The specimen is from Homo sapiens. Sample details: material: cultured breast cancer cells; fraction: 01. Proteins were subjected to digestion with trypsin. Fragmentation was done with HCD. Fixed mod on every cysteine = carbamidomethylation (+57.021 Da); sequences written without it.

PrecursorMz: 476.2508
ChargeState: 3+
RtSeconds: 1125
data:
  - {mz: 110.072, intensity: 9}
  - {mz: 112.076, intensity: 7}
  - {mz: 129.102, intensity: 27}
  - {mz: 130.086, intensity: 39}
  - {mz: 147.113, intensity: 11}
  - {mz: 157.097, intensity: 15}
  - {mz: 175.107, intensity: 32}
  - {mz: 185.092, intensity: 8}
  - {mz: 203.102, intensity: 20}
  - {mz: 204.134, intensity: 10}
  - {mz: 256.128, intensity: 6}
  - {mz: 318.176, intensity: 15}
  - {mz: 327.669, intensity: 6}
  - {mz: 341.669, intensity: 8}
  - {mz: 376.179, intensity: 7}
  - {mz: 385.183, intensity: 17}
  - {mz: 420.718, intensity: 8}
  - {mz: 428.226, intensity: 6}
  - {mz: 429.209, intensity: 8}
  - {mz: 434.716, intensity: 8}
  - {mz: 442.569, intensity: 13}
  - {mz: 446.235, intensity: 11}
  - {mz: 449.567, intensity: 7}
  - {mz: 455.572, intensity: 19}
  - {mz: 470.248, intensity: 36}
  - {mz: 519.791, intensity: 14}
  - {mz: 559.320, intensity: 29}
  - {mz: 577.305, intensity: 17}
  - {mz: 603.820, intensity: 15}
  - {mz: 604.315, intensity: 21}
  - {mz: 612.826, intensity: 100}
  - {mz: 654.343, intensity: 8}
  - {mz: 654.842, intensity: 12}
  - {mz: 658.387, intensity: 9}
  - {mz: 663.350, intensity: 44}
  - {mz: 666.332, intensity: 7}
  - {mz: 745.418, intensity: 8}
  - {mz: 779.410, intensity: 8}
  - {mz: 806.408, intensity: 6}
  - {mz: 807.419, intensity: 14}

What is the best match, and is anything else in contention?
TTADRHSVIQNGK (very strong)

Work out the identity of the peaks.
612.826: y11 2+; 663.350: y12 2+; 130.086: y1-NH3; 470.248: parent-H2O 3+; 175.107: a2; 559.320: y5; 129.102: y1-H2O; 604.315: y11-NH3 2+; 203.102: b2; 385.183: b7 2+; 577.305: y10 2+; 603.820: y11-H2O 2+; 318.176: y3; 519.791: y9 2+; 442.569: y12 3+; 654.842: y12-NH3 2+; 147.113: y1; 446.235: y4; 204.134: y2; 110.072: immonium H; 658.387: y6; 185.092: b2-H2O; 654.343: y12-H2O 2+; 429.209: y4-NH3; 745.418: y7; 341.669: b6 2+; 434.716: b8 2+; 376.179: b7-H2O 2+; 256.128: b3-H2O; 428.226: y4-H2O